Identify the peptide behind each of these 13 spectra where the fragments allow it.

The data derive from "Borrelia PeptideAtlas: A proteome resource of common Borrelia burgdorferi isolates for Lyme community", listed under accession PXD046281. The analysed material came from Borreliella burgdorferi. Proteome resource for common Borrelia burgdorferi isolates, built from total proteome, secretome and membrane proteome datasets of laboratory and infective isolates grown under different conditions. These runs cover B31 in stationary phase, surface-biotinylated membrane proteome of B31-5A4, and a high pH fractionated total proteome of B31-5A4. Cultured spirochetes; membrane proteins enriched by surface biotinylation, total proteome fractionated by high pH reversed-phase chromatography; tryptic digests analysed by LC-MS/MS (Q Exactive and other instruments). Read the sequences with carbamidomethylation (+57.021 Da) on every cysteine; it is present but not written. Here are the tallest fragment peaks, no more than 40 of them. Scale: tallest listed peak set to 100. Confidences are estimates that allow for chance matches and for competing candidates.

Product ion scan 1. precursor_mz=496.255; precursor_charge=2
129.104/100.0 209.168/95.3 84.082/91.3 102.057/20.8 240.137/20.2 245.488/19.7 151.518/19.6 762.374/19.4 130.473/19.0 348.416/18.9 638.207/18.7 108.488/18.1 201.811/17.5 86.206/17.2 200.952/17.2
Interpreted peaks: no assignments
Candidate: none found

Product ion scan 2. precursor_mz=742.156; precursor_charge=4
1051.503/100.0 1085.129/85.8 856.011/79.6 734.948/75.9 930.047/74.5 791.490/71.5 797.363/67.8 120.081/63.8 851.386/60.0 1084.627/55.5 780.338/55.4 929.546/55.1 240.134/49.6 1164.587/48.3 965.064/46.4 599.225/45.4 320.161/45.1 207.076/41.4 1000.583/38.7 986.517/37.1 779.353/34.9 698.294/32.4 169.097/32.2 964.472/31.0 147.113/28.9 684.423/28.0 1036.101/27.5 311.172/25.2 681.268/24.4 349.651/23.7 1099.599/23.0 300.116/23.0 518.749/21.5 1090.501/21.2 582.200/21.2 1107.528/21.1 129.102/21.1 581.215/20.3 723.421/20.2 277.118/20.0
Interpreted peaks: no assignments
Candidate: unknown

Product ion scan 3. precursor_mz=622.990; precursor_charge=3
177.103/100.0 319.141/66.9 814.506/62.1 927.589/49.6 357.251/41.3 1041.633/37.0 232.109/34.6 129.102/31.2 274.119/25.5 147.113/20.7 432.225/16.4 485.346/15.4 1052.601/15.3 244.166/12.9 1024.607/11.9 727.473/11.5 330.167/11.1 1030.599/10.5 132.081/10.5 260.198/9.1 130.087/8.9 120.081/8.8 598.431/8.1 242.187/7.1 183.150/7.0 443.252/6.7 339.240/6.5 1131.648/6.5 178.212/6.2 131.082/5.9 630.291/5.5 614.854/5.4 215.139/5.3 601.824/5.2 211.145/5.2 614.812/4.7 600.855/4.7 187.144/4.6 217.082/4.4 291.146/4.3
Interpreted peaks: no assignments
Candidate: no peptide assigned

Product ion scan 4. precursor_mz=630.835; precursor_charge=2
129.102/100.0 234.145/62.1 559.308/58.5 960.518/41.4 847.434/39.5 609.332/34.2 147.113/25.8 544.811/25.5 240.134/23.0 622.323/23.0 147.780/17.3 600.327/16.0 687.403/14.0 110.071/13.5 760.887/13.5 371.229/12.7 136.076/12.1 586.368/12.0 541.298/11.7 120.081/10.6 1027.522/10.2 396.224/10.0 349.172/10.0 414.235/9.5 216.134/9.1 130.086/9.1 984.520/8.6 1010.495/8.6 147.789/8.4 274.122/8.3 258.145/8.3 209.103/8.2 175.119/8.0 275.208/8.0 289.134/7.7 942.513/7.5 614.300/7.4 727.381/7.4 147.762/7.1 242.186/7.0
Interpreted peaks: 129.102: y1-H2O, 234.145: y2, 559.308: y5, 960.518: y8, 847.434: y7, 147.113: y1, 544.811: y9(2+), 687.403: y6, 541.298: y5-H2O, 349.172: y3, 216.134: y2-H2O, 130.086: y1-NH3, 274.122: int(LC), 289.134: int(CK), 942.513: y8-H2O, 242.186: int(KL)
Candidate: [+42.0106]-EKLCKPLDSK isolated at M+1, fairly confident
Calculated mass: 1258.6591 Da; Share of listed intensity explained: 60%; Order not fixed by the main ion series: P6-L7

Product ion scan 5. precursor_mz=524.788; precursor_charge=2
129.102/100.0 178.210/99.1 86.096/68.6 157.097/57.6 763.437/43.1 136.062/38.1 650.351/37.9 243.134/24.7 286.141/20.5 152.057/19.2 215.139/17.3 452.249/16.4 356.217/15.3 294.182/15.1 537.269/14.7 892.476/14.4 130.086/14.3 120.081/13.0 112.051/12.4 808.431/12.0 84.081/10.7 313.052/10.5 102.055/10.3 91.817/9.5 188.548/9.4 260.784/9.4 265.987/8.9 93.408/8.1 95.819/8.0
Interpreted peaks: no assignments
Candidate: unknown

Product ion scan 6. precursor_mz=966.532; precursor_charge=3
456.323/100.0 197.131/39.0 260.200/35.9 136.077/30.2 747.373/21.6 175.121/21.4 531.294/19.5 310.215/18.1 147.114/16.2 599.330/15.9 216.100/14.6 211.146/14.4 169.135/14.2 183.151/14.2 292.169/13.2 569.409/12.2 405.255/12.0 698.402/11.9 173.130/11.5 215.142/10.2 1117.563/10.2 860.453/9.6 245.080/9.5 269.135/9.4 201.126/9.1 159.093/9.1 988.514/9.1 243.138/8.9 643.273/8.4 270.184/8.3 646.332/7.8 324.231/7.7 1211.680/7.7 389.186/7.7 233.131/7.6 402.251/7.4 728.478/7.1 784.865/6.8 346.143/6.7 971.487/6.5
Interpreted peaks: no assignments
Candidate: unidentified

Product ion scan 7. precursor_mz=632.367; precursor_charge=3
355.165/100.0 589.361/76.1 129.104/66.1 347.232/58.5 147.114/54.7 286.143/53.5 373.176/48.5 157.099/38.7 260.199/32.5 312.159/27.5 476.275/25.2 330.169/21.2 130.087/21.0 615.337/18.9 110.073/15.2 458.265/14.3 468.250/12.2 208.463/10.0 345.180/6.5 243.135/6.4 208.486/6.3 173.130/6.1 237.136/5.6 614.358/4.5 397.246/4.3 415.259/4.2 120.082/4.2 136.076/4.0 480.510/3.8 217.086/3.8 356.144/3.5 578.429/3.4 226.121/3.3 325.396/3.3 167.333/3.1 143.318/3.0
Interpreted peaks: no assignments
Candidate: no peptide assigned

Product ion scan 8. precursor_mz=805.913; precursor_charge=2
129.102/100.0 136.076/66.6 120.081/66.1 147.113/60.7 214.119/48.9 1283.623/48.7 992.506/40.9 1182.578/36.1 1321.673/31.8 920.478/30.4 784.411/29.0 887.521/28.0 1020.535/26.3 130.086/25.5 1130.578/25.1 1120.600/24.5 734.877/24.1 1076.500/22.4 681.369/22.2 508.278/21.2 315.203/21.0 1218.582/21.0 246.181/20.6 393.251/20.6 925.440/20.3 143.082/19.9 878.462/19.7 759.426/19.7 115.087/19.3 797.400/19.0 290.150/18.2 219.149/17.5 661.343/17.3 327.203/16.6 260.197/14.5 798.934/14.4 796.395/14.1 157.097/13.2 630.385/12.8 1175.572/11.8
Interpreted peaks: 129.102: y1-H2O, 120.081: imm. F, 147.113: y1, 992.506: y8, 1321.673: y11, 130.086: y1-NH3, 1120.600: y9, 734.877: y12(2+), 508.278: y4, 246.181: y2, 393.251: y3, 878.462: y7, 661.343: y11(2+)
Candidate: [+42.0106]-VFSNKNEQIDFVK isolated at M+1, confident
Calculated mass: 1608.8148 Da; Share of listed intensity explained: 42%; Order not fixed by the main ion series: S3-N4, E7-I9

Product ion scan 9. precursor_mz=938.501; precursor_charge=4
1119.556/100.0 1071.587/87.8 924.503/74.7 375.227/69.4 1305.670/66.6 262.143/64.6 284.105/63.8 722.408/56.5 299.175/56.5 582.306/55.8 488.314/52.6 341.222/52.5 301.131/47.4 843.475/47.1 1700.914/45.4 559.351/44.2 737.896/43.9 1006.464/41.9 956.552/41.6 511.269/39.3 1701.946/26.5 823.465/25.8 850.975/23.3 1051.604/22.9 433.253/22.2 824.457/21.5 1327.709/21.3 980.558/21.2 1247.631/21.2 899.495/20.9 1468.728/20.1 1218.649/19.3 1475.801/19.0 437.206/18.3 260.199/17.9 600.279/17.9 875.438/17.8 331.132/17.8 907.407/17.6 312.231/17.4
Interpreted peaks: 1119.556: b10, 1071.587: y9, 924.503: y8, 375.227: y3, 1305.670: y11, 262.143: y2, 722.408: y6, 582.306: int(PIWNA), 488.314: y4, 341.222: int(NII), 301.131: int(WN), 1700.914: b15, 559.351: y5, 737.896: b13(2+), 1006.464: b9, 511.269: int(PIWN), 823.465: y7, 850.975: b15(2+), 824.457: y7 iso1, 1247.631: b11, 899.495: b16(2+), 1468.728: y12, 1218.649: y10, 437.206: int(TTYA), 907.407: b8
Candidate: YSDNGVRDVLKNIIIPIWNAYSFFTTYAIIDK isolated at M+1, tentative; else YSDNGVRDVLKNIIIPIWN[+0.9840]AYSFFTTYAIIDK, doubtful
The 1 Da shift has two readings: isotope or deamidation.

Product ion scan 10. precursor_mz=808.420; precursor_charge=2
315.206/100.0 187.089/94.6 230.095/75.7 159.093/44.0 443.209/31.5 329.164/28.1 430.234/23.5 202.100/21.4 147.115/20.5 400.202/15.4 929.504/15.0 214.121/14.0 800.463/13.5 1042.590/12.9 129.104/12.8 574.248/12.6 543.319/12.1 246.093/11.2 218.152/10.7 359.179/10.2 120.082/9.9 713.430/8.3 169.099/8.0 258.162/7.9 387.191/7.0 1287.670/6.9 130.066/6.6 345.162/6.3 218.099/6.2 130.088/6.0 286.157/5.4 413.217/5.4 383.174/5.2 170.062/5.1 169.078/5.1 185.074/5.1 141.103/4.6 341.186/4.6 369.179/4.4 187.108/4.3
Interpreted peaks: 315.206: y3, 159.093: imm. W, 430.234: y4, 147.115: y1, 929.504: y9, 800.463: y8, 1042.590: y10, 129.104: y1-H2O, 543.319: y5, 218.152: y2, 713.430: y7, 169.099: int(PA), 387.191: int(IESG), 130.088: y1-NH3, 141.103: int(PA-CO)
Candidate: [+42.0106]-WVN[+0.9840]MIESGIIDPAK, leaning; else [+42.0106]-WVNMIESGIIDPAK isolated at M+1, doubtful
The 1 Da shift has two readings: isotope or deamidation.

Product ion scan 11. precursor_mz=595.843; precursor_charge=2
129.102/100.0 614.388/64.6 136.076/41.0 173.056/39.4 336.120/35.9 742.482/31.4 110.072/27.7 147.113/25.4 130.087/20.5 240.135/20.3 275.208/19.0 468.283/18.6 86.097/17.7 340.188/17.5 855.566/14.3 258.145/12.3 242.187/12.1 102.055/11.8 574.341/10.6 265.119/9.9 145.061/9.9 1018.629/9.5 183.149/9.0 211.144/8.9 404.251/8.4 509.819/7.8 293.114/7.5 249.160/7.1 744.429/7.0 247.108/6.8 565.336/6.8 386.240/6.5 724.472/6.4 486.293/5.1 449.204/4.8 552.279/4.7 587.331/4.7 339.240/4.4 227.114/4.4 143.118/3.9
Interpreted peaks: 129.102: y1-H2O, 614.388: y5, 136.076: imm. Y, 742.482: y6, 147.113: y1, 130.087: y1-NH3, 275.208: y2, 468.283: int(KPIE), 86.097: imm. L/I, 340.188: int(PIE), 855.566: y7, 102.055: imm. E, 1018.629: y8, 404.251: y3, 509.819: y8(2+), 386.240: y3-H2O, 724.472: y6-H2O, 339.240: int(LKP)
Candidate: [+42.0106]-EYLKPIEKK isolated at M+1, fairly confident
Calculated mass: 1188.6754 Da; Share of listed intensity explained: 62%; Order not fixed by the main ion series: P5-I6

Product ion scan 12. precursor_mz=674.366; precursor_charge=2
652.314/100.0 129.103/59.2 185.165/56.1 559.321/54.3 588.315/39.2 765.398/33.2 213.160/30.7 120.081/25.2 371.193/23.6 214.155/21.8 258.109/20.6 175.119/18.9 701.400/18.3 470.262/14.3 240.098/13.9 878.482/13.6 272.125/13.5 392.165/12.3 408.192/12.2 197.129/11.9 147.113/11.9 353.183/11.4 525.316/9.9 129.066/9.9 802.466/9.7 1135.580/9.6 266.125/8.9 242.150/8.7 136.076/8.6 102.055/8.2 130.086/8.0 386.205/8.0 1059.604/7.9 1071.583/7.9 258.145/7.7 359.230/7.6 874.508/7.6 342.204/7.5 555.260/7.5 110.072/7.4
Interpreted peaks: 652.314: y5, 129.103: y1-H2O, 185.165: a2, 588.315: y5-CH4SO, 765.398: y6, 213.160: b2, 120.081: imm. F, 371.193: int(IEQ), 214.155: int(QI-CO), 258.109: int(EQ), 701.400: y6-CH4SO, 470.262: b4, 240.098: int(EQ-H2O), 878.482: y7, 392.165: int(PFM[+15.9949]), 408.192: y3, 147.113: y1, 353.183: int(IEQ-H2O), 1135.580: y9, 242.150: int(QI), 102.055: imm. E, 130.086: y1-NH3, 1071.583: y9-CH4SO, 342.204: b3, 555.260: y4
Candidate: VIEQILPFM[+15.9949]NK, fairly confident
Calculated mass: 1346.7268 Da; Share of listed intensity explained: 75%; Order not fixed by the main ion series: V1-I2, M9-N10

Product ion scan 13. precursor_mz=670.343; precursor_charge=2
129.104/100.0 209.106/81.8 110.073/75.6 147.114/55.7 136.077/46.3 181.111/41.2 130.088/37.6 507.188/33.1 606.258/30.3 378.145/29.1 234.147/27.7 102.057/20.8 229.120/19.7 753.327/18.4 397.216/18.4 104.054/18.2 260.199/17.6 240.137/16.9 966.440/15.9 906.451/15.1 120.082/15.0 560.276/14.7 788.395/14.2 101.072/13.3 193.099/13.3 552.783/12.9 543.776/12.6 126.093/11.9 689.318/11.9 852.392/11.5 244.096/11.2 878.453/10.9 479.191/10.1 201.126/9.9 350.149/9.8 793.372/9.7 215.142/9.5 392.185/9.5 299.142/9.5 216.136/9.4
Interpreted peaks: 129.104: y1-H2O, 110.073: imm. H, 147.114: y1, 130.088: y1-NH3, 507.188: b4, 606.258: b5, 378.145: b3, 102.057: imm. E, 753.327: b6, 260.199: y2, 966.440: b8, 120.082: imm. F, 101.072: imm. Q, 852.392: b7, 479.191: a4, 350.149: a3
Candidate: [-17.0265]-QEHEVFVNILK isolated at M+1, leaning; else [-17.0265]-QEHEVFVN[+0.9840]ILK, doubtful
The 1 Da shift has two readings: isotope or deamidation.